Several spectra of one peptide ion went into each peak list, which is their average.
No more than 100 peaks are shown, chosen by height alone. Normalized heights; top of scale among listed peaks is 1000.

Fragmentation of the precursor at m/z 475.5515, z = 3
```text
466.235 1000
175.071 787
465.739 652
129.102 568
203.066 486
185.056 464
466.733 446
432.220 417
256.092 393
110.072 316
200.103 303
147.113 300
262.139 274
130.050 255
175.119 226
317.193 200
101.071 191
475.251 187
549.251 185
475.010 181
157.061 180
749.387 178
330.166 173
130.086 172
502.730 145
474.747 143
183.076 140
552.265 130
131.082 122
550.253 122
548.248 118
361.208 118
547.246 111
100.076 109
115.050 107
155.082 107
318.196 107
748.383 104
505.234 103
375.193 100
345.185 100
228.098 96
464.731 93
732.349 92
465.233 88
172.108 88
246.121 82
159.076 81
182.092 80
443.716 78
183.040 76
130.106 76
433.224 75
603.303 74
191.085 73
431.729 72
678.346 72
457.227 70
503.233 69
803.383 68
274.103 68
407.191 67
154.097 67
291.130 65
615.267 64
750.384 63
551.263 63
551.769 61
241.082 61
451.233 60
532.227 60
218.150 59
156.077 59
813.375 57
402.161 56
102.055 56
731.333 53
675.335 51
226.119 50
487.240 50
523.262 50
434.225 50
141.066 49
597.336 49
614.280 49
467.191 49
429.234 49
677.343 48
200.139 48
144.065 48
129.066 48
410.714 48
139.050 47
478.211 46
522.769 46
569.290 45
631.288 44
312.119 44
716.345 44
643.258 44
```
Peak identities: 147.113 -> y1+, 262.139 -> y2+, 361.208 -> y3+, 203.066 -> b2+, 274.103 -> b3+, 402.161 -> b4+, 467.191 -> b9++, 129.102 -> y1-H2O+, 130.086 -> y1-NH3+, 185.056 -> b2-H2O+, 256.092 -> b3-H2O+, 175.071 -> a2+, 101.071 -> immonium Q, 102.055 -> immonium E, 110.072 -> immonium H, 130.106 -> y1-H2O+ M+1
Ranking: {"DSAQEAGHHV[Dioxidation]VDK": "firm, 99%"}
Mods: dioxidation on V10
Chemical formula: C57H89N19O24
Monoisotopic mass: 1423.6328 Da

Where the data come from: Sample origin: Escherichia coli. The method of fragmentation was HCD.